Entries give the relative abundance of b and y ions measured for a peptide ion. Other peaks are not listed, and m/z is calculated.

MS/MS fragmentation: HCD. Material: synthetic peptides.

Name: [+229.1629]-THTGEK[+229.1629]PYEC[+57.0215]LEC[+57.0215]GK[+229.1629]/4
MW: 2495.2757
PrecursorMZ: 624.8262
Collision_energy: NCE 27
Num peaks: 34
217.152 1 y2²⁺
285.166 3 b3²⁺
297.168 29 y3²⁺
313.677 1 b4²⁺
361.689 5 y4²⁺
371.554 8 b6³⁺
376.276 10 y1
378.198 5 b5²⁺
403.905 3 b7³⁺
418.231 4 y5²⁺
433.297 66 y2
458.259 6 b8³⁺
468.277 6 b2
498.246 2 y6²⁺
501.273 24 b9³⁺
554.617 86 b10³⁺
556.827 62 b6²⁺
569.324 1 b3
592.311 41 b11³⁺
593.328 100 y3
624.320 4 y11³⁺
635.326 78 b12³⁺
686.885 8 b8²⁺
688.669 10 b13³⁺
692.826 4 y9²⁺
722.370 42 y4
751.406 22 b9²⁺
755.389 2 b5
831.422 26 b10²⁺
835.455 6 y5
871.455 1 y10²⁺
887.964 14 b11²⁺
952.485 18 b12²⁺
995.485 1 y6

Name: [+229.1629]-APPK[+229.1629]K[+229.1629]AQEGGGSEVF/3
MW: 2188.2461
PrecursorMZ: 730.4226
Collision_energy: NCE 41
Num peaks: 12
166.086 42 y1
265.155 11 y2
301.207 100 b1
398.260 7 b2
605.418 7 b5²⁺
640.937 3 b6²⁺
769.487 9 b8²⁺
826.509 5 b10²⁺
855.019 11 b11²⁺
898.535 12 b12²⁺
945.030 7 y14²⁺
963.057 11 b13²⁺

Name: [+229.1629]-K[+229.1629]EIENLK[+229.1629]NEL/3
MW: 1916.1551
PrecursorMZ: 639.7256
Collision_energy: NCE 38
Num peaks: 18
132.102 8 y1
294.218 19 b1²⁺
358.739 100 b2²⁺
415.281 34 b3²⁺
479.802 67 b4²⁺
536.824 84 b5²⁺
593.366 30 b6²⁺
716.471 11 b2
732.445 35 y4
771.995 9 b7²⁺
845.529 19 y5
958.597 11 b4
959.572 21 y6
1072.640 14 b5
1088.615 20 y7
1185.724 9 b6
1201.699 13 y8
1330.742 8 y9